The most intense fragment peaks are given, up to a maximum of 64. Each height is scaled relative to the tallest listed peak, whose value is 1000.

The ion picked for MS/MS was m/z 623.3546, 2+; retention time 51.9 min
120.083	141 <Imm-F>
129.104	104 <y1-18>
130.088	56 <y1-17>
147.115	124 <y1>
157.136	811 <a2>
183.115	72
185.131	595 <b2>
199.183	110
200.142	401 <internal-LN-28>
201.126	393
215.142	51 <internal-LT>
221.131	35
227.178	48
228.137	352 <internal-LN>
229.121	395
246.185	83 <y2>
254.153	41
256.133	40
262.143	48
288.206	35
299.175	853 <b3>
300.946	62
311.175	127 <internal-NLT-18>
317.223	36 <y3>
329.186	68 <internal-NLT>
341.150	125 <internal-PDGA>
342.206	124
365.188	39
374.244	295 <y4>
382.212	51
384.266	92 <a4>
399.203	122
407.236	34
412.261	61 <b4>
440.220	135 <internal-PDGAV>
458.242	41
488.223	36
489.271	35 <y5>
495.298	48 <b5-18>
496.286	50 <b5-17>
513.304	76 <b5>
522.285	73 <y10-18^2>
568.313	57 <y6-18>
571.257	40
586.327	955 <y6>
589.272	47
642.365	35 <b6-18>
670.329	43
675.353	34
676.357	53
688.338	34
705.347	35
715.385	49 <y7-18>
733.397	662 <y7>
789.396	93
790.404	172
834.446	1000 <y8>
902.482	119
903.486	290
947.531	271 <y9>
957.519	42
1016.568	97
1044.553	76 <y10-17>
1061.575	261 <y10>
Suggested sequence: ALNLTFPDGAVK
How sure: near certain, 99%
Formula: C57H92N14O17
Explained intensity: 74%
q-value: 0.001
Specificity: one end was not made by the enzyme

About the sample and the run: Conditions of this sample: material: bacterial cells; medium: meat simulation medium; time: exponential growth phase. The protease here was trypsin. The spectra come from Q Exactive HF-X, and fragmentation was by HCD.